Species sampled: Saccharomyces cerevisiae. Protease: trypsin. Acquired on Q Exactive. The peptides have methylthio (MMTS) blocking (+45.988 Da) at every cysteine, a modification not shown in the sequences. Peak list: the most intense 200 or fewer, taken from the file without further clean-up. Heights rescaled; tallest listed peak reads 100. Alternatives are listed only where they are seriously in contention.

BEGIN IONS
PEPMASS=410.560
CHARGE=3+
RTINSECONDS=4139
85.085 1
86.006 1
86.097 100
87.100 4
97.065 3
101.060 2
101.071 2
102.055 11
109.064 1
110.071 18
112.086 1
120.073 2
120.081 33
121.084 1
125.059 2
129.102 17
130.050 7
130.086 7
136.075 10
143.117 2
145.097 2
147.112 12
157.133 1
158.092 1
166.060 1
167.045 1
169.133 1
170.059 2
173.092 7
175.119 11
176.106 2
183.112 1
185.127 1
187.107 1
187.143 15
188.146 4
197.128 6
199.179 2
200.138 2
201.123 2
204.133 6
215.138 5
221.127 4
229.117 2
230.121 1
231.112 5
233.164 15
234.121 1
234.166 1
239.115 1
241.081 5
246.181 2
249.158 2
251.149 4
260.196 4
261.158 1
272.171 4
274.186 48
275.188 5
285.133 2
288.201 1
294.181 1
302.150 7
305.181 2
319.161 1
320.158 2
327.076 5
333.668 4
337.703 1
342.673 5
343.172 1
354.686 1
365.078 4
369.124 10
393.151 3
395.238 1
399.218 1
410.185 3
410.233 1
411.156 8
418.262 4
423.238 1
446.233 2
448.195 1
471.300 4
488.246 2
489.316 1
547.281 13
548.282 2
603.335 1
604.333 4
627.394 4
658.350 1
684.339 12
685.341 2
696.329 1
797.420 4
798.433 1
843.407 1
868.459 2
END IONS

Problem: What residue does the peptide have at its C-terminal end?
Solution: Arginine, i.e. R.

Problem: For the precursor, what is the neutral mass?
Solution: It comes to 1228.658 Da, via (m/z − 1.00728) × 3.

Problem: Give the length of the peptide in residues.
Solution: Residue count: 11.

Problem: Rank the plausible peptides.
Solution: IFTALHTGDVR (secure)

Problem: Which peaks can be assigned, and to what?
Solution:
86.097,imm. L/I
87.100,imm. L/I isotope
110.071,imm. H
112.086,imm. R-NH3
120.081,imm. F
121.084,imm. F isotope
145.097,internal-TA-CO
157.133,internal-AL-CO
158.092,y1-NH3
173.092,internal-TA
175.119,y1
185.127,internal-AL
233.164,a2
234.166,a2 isotope
239.115,internal-HT
251.149,internal-LH
261.158,b2
274.186,y2
275.188,y2 isotope
302.150,internal-FTA-H2O
320.158,internal-FTA
333.668,y6-H2O++
342.673,y6++
343.172,y6++ isotope
399.218,y7++
446.233,y4
547.281,y5
548.282,y5 isotope
684.339,y6
685.341,y6 isotope
797.420,y7
868.459,y8